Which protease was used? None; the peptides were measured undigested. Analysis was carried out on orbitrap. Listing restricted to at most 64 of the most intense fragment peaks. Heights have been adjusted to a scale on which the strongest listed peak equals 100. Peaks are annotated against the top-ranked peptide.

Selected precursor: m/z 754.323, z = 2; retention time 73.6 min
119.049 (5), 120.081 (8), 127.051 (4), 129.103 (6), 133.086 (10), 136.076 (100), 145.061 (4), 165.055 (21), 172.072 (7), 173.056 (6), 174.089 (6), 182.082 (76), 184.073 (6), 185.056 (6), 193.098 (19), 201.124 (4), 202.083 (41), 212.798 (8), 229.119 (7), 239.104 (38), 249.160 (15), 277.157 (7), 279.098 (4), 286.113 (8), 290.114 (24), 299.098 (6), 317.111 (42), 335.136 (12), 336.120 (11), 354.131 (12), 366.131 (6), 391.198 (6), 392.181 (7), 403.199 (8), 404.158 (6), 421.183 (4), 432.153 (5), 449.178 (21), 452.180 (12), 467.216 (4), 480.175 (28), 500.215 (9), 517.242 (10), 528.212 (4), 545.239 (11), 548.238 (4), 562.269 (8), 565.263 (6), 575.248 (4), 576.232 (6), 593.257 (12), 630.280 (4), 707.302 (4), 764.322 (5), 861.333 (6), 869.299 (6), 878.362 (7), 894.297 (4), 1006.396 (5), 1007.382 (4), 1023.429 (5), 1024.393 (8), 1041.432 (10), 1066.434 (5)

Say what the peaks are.
182.08 -> y1+; 239.10 -> y2+; 354.13 -> y3+; 467.22 -> y4+; 630.28 -> y5+; 202.08 -> b2+; 317.11 -> b3+; 480.18 -> b4+; 593.26 -> b5+; 707.30 -> b6+; 764.32 -> b7+; 878.36 -> b8+; 1041.43 -> b9+; 336.12 -> y3-H2O+; 184.07 -> b2-H2O+; 185.06 -> b2-NH3+; 299.10 -> b3-H2O+; 575.25 -> b5-H2O+; 576.23 -> b5-NH3+; 861.33 -> b8-NH3+; 1023.43 -> b9-H2O+; 174.09 -> a2+; 452.18 -> a4+; 565.26 -> a5+; 145.06 -> internal DG-CO; 172.07 -> internal NG; 173.06 -> internal DG; 201.12 -> internal ID-CO; 229.12 -> internal ID; 249.16 -> internal YI-CO; 277.16 -> internal YI; 279.10 -> internal DY; 286.11 -> internal NGN; 335.14 -> internal GNY; 366.13 -> internal SDY; 391.20 -> internal YIN; 392.18 -> internal DYI; 449.18 -> internal NGNY; 136.08 -> immonium Y

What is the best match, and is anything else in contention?
NSDYINGNYIDGY
Estimated probability: 0.99

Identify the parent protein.
Receptor-type tyrosine-protein phosphatase mu (PTPRM, P28827), residues 950 to 962.

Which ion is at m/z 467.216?
m/z 467.216 is identified as y4+, representing the last 4 residues (IDGY), charge 1+.